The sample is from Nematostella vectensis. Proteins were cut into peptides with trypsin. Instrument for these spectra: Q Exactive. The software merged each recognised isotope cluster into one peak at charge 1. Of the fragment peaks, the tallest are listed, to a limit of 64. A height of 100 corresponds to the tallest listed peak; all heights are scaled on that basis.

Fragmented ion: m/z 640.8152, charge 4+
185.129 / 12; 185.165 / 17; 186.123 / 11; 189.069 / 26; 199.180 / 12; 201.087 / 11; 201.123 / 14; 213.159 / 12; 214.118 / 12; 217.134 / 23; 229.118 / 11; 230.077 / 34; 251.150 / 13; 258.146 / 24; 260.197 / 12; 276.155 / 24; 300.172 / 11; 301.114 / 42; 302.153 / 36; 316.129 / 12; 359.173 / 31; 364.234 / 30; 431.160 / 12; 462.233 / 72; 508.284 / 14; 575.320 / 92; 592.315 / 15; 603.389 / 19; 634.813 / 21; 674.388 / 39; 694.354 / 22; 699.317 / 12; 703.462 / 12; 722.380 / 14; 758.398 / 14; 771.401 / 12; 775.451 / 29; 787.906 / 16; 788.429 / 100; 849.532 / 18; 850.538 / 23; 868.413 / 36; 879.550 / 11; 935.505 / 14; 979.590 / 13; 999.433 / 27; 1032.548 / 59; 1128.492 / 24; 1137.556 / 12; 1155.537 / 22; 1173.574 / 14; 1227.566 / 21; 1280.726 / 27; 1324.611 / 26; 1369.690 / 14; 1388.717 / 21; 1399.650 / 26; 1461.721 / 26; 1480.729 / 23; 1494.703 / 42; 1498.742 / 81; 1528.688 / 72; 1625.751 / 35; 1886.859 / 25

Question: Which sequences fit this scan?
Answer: MGIVEC[Carbamidomethyl]AKHELMEPFNVLWEK
Estimated probability: 99%

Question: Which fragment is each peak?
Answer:
* 185.165 = internal IV-CO
* 186.123 = internal NV-CO
* 189.069 = b(2)
* 201.123 = internal VE-CO
* 213.159 = internal IV
* 214.118 = internal NV
* 229.118 = internal VE
* 258.146 = y(2)-H2O
* 276.155 = y(2)
* 300.172 = internal LW
* 302.153 = b(3)
* 316.129 = internal WE
* 359.173 = internal PFN
* 462.233 = y(3)
* 508.284 = internal KHEL
* 575.320 = y(4)
* 634.813 = b(11)++
* 674.388 = y(5)
* 694.354 = y(11)-H2O++
* 771.401 = y(6)-NH3
* 788.429 = y(6)
* 935.505 = y(7)
* 1032.548 = y(8)
* 1155.537 = b(10)
* 1399.650 = b(12)
* 1528.688 = b(13)
* 1625.751 = b(14)
* 1886.859 = b(16)

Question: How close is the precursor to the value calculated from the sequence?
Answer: theoretical_mz=640.8154; error=-0.3 ppm.

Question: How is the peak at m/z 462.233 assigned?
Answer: What appears at m/z 462.233 is y(3), namely the last 3 residues (WEK), charge 1+.

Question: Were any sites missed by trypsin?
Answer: 1 missed, following K8.

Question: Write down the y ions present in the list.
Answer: y2, y3, y4, y5, y6, y7 and y8.